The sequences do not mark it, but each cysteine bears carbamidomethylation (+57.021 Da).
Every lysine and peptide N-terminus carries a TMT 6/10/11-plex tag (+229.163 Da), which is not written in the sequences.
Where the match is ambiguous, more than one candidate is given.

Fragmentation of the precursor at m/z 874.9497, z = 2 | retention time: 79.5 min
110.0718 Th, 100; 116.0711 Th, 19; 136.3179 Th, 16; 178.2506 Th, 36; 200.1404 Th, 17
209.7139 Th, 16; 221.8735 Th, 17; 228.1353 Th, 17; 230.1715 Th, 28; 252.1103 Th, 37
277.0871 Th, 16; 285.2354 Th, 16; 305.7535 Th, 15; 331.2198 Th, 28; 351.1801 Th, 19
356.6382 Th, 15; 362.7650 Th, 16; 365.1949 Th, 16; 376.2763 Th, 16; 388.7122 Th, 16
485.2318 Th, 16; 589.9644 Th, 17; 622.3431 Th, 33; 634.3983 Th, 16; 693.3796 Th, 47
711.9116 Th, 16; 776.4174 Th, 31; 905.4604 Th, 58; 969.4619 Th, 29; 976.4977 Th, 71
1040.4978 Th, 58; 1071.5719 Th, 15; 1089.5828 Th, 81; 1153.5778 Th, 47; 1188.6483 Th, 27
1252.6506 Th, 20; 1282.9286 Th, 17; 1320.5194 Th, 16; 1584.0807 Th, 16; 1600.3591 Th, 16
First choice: TYQAM[+15.9949]EALVHNLN, very strong, 99%
Modifications: oxidation on M5 | Monoisotopic mass: 1747.8766 Da | Mass error: +4.7 ppm | Intensity explained: 63% | Bonds covered: 7 of 12 | From protein: Anaerobic ribonucleoside-triphosphate reductase (Dhaf_0351, B8G1P5) | Protein's organism: Desulfitobacterium hafniense | Cleavage: one end was not made by the enzyme
Assignments:
Imm-H: 110.0718
y2-H2O: 228.1353
cleaved tag: 230.1715
b1: 331.2198
int(VHN): 351.1801
int(HNL): 365.1949
b3: 622.3431
b4: 693.3796
b5-CH4SO: 776.4174
b6-CH4SO: 905.4604
b6: 969.4619
b7-CH4SO: 976.4977
b7: 1040.4978
b8-CH4SO: 1089.5828
b8: 1153.5778
b9-CH4SO: 1188.6483
b9: 1252.6506

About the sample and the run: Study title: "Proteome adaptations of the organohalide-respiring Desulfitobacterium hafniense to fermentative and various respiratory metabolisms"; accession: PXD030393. Species of origin: Desulfitobacterium hafniense DCB-2. The sample: strain: DCB-2; material: cells; extract: OFF-Gel peptide fraction; fraction: 05. Digestion: trypsin. Instrument: Orbitrap Fusion Lumos (fragmentation by HCD).